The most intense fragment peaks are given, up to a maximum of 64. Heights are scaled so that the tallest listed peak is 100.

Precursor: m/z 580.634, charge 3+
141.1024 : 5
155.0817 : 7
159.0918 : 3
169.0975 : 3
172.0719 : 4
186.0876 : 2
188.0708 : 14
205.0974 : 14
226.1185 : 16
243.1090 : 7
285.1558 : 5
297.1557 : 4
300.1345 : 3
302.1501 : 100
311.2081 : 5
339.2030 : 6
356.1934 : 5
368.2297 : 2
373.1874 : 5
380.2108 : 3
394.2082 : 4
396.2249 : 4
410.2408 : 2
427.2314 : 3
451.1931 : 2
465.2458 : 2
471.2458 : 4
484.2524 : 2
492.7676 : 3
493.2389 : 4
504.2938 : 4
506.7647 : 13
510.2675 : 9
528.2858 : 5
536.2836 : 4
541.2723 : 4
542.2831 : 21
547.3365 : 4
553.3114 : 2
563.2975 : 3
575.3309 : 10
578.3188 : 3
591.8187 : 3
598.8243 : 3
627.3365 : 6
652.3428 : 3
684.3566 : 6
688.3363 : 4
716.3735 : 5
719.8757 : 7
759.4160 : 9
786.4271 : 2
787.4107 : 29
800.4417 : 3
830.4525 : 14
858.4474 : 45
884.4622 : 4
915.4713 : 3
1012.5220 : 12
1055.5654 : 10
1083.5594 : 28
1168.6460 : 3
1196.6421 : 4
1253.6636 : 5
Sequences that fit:
* APDTRFVAPGALGNAPW (99%)
Modified residues: none
Molecular formula: C80H118N22O22
Calculated mass: 1738.8791 Da
Explained intensity: 81%
Neutral mass: 1738.880 Da
Order not fixed by the main ion series: A1-P2, D3-R5, P9-G10
Annotated peaks: 205.0974 = y1 | 302.1501 = y2 | 373.1874 = y3 | 169.0975 = b2 | 541.2723 = b5 | 688.3363 = b6 | 787.4107 = b7 | 394.2082 = b7(2+) | 858.4474 = b8 | 1012.5220 = b10 | 506.7647 = b10(2+) | 1083.5594 = b11 | 542.2831 = b11(2+) | 1196.6421 = b12 | 598.8243 = b12(2+) | 1253.6636 = b13 | 627.3365 = b13(2+) | 684.3566 = b14(2+) | 719.8757 = b15(2+) | 141.1024 = a2 | 759.4160 = a7 | 830.4525 = a8 | 1055.5654 = a11 | 1168.6460 = a12 | 155.0817 = internal PG | 172.0719 = internal GN | 186.0876 = internal NA | 226.1185 = internal APG | 243.1090 = internal GNA | 285.1558 = internal LGN | 297.1557 = internal APGA | 339.2030 = internal PGAL | 356.1934 = internal ALGN | 396.2249 = internal PGALG | 504.2938 = internal TRFV | 510.2675 = internal PGALGN | 716.3735 = internal PDTRFV | 159.0918 = imm. W

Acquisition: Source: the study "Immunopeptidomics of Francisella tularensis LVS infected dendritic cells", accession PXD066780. No enzymatic digestion preceded the measurement of these peptides. Acquisition was done on Q Exactive.